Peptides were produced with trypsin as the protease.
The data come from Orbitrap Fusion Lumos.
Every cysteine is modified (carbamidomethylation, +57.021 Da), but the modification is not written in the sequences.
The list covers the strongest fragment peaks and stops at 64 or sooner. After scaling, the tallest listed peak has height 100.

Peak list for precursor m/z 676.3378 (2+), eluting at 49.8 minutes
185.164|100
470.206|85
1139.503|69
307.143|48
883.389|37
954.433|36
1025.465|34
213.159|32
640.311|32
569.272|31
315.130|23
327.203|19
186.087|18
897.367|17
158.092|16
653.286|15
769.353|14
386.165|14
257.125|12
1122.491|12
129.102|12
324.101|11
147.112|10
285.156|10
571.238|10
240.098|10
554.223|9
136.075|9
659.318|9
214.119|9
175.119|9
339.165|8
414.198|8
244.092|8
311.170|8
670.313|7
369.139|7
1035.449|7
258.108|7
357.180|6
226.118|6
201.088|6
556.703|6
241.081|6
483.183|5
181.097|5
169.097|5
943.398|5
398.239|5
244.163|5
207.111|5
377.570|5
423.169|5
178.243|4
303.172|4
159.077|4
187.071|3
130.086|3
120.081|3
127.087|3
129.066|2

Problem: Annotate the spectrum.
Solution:
m/z 147.112: y1 +K
m/z 307.143: y2 +C
m/z 470.206: y3 +Y
m/z 569.272: y4 +V
m/z 640.311: y5 +A
m/z 769.353: y6 +E
m/z 883.389: y7 +N
m/z 954.433: y8 +A
m/z 1025.465: y9 +A
m/z 1139.503: y10 +N
m/z 213.159: b2 +LV
m/z 327.203: b3 +N
m/z 398.239: b4 +A
m/z 129.102: y1-H2O
m/z 130.086: y1-NH3
m/z 1122.491: y10-NH3
m/z 185.164: a2
m/z 158.092: int(NA-CO)
m/z 186.087: int(NA)
m/z 201.088: int(EA)
m/z 214.119: int(VN)
m/z 244.092: int(NE)
m/z 257.125: int(NAA)
m/z 285.156: int(VNA)
m/z 315.130: int(ANE)
m/z 324.101: int(YC)
m/z 386.165: int(AANE)
m/z 414.198: int(NEAV)
m/z 423.169: int(VYC)
m/z 136.075: imm Y

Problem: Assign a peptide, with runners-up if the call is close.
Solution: LVNAANEAVYCK, near certain

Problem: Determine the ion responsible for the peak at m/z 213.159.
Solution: The signal at m/z 213.159 corresponds to b2, namely the first 2 residues (LV), charge 1+.